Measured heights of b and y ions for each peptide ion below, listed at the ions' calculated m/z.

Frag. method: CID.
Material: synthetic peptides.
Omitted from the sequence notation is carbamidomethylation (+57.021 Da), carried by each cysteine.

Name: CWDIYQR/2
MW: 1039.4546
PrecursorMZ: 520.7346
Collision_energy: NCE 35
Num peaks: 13
175.119 5 y1
290.166 1 y4 2+
303.178 12 y2
347.117 27 b2
440.719 2 y6 2+
462.144 27 b3
466.241 56 y3
575.228 14 b4
579.325 23 y4
694.352 100 y5
738.292 4 b5
866.350 5 b6
880.431 4 y6

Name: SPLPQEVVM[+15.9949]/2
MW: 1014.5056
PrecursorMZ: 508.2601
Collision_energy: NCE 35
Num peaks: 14
166.053 36 y1
185.092 1 b2
265.122 40 y2
298.176 9 b3
364.190 13 y3
395.229 1 b4
493.233 9 y4
523.287 8 b5
621.291 1 y5
652.330 16 b6
718.344 17 y6
751.398 50 b7
831.428 1 y7
850.467 100 b8

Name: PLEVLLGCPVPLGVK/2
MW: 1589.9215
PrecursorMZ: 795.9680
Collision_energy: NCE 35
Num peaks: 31
246.181 1 y2
303.203 4 y3
340.187 12 b3
355.234 1 y7 2+
416.287 1 y4
435.249 1 y8 2+
439.255 15 b4
513.340 47 y5
520.302 1 y10 2+
552.339 23 b5
612.408 1 y6
626.378 1 y12 2+
665.423 44 b6
690.900 1 y13 2+
709.461 31 y7
722.445 14 b7
747.442 1 y14 2+
869.491 28 y8
882.475 17 b8
926.513 100 y9
979.528 1 b9
1039.597 37 y10
1078.597 30 b10
1152.681 18 y11
1175.649 1 b11
1251.749 6 y12
1288.733 6 b12
1345.755 2 b13
1380.792 4 y13
1444.823 5 b14
1493.876 1 y14